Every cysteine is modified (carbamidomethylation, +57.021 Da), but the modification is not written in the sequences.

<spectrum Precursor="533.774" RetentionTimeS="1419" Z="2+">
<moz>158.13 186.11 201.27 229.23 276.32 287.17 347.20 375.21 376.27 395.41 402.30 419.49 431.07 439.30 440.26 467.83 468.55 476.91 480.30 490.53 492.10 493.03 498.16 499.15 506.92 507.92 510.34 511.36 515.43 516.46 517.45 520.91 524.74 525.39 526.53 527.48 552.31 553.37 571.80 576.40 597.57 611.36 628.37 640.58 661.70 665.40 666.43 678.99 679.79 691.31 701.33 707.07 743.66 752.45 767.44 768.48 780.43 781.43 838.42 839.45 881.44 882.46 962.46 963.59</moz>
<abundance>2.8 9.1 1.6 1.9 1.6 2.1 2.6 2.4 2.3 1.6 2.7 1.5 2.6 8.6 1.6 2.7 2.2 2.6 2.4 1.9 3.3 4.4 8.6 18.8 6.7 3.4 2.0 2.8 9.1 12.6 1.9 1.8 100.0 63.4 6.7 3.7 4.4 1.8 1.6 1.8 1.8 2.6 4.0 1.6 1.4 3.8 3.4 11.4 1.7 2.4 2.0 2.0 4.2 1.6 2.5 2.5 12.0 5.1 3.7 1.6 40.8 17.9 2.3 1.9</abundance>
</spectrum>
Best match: NATDLIYEK
Probability correct: 99%
PTMs: none
Molecular formula: C47H75N11O17
Bond coverage: 6 of 8
Protein: CRISPR-associated protein Csh1 (B2M23_03885, A0AAC9QSA1)
Taxon: Eubacterium limosum
Observed mass: 1065.533 Da
Interpreted peaks:
439.30 y(3) +YEK
552.31 y(4) +I
665.40 y(5) +L
780.43 y(6) +D
881.44 y(7) +T
476.91 y(8)^2+ +A
186.11 b(2) +NA
287.17 b(3) +T
402.30 b(4) +D
515.43 b(5) +L
628.37 b(6) +I
498.16 b(5)-NH3
611.36 b(6)-NH3
158.13 a(2)
524.74 parent-H2O^2+
440.26 y(3) iso1
553.37 y(4) iso1
781.43 y(6) iso1
882.46 y(7) iso1

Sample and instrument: Sample: Eubacterium limosum. The proteins underwent trypsin digestion. The instrument in this experiment was Orbitrap Fusion. Fragment m/z values are accurate only to about 0.5.